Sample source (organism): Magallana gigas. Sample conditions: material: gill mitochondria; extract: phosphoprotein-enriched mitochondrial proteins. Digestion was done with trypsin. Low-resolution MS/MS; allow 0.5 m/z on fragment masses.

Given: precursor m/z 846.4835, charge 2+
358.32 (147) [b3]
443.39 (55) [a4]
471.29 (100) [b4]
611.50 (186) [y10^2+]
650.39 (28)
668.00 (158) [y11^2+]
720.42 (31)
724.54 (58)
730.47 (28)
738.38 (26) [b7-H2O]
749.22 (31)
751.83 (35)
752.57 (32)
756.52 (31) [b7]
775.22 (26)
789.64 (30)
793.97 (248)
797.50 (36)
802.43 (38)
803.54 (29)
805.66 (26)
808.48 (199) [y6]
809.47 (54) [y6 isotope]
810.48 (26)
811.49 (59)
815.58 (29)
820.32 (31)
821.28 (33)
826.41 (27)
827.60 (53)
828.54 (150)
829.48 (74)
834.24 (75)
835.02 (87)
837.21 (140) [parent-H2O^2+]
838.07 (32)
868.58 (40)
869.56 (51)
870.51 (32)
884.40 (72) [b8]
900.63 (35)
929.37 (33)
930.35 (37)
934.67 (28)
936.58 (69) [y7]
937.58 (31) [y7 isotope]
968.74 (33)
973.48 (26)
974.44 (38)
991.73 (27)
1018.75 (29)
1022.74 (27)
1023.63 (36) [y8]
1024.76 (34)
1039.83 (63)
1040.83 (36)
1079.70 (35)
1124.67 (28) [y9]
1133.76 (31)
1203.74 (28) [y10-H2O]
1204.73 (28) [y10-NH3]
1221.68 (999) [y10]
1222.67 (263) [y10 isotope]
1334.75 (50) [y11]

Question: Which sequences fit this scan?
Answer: MILLPTSQPFYLLR
How sure: confident

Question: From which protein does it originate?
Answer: Apextrin C-terminal domain-containing protein (CGI_10008030, K1Q5Z1), residues 233 to 246.

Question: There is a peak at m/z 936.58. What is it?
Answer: You are looking at y7 at m/z 936.58, which corresponds to the last 7 residues (QPFYLLR), charge 1+.

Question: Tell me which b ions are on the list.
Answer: b3, b4, b7 and b8.

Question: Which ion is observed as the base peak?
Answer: The ion y10 gives the peak at m/z 1221.68; it corresponds to the last 10 residues (PTSQPFYLLR), charge 1+.